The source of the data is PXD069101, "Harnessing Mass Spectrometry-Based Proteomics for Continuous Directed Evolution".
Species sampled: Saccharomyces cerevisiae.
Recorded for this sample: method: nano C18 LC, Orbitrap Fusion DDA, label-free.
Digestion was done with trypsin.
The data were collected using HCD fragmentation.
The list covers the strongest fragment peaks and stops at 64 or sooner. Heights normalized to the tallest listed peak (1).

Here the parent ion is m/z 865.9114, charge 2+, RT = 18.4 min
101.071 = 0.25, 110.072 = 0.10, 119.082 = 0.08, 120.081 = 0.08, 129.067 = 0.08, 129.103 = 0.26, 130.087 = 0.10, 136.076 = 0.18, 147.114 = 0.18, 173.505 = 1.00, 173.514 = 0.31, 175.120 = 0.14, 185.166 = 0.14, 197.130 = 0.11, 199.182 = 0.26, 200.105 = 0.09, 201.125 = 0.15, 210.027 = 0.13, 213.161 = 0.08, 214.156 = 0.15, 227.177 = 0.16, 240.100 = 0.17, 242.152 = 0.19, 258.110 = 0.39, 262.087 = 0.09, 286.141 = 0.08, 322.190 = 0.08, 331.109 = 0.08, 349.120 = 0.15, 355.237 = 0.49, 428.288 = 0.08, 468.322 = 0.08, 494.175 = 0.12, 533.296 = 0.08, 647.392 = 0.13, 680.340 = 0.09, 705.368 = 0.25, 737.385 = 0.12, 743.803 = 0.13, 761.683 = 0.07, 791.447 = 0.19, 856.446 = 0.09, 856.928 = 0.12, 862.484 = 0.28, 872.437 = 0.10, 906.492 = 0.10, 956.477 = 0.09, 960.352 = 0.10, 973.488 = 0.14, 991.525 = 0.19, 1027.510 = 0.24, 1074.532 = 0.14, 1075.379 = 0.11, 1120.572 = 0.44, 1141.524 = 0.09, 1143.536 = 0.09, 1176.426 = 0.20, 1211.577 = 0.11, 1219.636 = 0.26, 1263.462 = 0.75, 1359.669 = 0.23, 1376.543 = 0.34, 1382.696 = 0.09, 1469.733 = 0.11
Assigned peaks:
- 136.08: imm Y
- 175.12: y1
- 240.10: int. EAG-H2O
- 258.11: int. EAG
- 262.09: b2
- 331.11: b3-H2O
- 349.12: b3
- 494.18: b4-H2O
- 647.39: y5
- 791.45: y7
- 862.48: y8
- 991.53: y9
- 1120.57: y10
- 1219.64: y11
- 1382.70: y12
- 1469.73: y13
ID: TC[Carbamidomethyl]SYVEEAGSPLVYR, very strong, 99%
Calculated mass: 1729.7981 Da
Intensity explained: 26%
Cleavages seen: 9 of 14
Organism: Saccharomyces cerevisiae